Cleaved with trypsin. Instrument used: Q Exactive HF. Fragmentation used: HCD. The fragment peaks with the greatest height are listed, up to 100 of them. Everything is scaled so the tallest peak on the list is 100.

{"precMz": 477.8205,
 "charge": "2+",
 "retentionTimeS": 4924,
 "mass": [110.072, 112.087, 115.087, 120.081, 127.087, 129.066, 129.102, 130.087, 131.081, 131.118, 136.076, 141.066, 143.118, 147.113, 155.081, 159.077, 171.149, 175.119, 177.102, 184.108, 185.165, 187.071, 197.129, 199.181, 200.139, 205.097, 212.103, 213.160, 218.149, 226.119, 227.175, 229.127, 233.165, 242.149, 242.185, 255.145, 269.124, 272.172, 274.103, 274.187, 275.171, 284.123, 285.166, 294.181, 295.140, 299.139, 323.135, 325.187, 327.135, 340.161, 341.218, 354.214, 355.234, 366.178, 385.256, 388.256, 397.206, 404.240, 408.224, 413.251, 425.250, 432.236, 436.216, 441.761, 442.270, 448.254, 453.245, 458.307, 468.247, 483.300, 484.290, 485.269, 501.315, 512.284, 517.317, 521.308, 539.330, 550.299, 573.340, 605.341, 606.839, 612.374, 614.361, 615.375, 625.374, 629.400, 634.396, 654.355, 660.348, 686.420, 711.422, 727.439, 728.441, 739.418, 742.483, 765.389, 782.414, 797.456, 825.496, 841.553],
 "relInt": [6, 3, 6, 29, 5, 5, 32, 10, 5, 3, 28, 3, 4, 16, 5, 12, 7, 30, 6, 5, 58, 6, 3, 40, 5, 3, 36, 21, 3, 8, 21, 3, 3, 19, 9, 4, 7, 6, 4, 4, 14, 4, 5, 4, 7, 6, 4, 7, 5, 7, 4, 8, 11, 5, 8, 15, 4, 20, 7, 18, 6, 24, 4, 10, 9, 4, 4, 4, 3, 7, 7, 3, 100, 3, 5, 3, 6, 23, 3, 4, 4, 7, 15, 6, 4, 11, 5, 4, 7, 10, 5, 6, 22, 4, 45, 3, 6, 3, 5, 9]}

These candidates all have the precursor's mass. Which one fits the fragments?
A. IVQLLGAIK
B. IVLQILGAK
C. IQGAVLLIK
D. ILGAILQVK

The answer is B.

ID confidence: 99%
Explained peaks: 129.102 y1-H2O; 130.087 y1-NH3; 147.113 y1; 185.165 a2; 200.139 y2-H2O; 213.160 b2; 218.149 y2; 275.171 y3; 388.256 y4; 612.374 y6-NH3; 629.400 y6; 742.483 y7; 841.553 y8
Probable second peptide in the scan: RAGFIDASGEFQLDHIK [z=4] - 285.166 b3; 432.236 b4; 512.284 y4; 660.348 b6